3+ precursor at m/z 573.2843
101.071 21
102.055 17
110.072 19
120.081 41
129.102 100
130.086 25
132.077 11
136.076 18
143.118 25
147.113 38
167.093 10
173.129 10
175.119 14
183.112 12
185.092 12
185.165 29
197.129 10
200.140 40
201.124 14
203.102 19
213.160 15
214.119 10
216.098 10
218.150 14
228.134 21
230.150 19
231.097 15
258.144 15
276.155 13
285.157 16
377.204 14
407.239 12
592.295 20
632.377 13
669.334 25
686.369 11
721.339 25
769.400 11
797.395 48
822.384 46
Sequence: VLH[Carbamidomethyl]FDQVTENTTEK
Estimated confidence: 35%
Other candidates: [Carbamidomethyl]-VLHFDQVTENTTEK 35%
Measured neutral mass: 1716.831 Da
Assignments, taking the likeliest candidate: 129.10 is y1-H2O | 797.40 is b6 | 822.38 is y7 | 120.08 is imm(F) | 200.14 is internal-QV-CO | 147.11 is y1 | 185.17 is a2 | 130.09 is y1-NH3 | 669.33 is b5 | 721.34 is y6 | 101.07 is imm(Q) | 228.13 is internal-QV | 592.30 is y5 | 110.07 is imm(H) | 203.10 is internal-TT | 102.06 is imm(E) | 258.14 is y2-H2O | 213.16 is b2 | 231.10 is internal-TE | 377.20 is y3 | 201.12 is internal-VT | 276.16 is y2 | 183.11 is internal-VT-H2O | 185.09 is internal-TT-H2O | 407.24 is b3 | 769.40 is a6 | 173.13 is internal-VT-CO | 216.10 is internal-NT

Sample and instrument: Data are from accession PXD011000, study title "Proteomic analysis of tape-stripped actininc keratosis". This one is from Homo sapiens. The study evaluates tape stripping of the stratum corneum as a non-invasive way to profile the skin proteome in actinic keratosis. Tape strips from lesional and normal skin of five patients were analysed by label-free LC-MS/MS, each in two technical replicate injections. Digestion enzyme: trypsin. The instrument in this experiment was Q Exactive; ions were fragmented by HCD.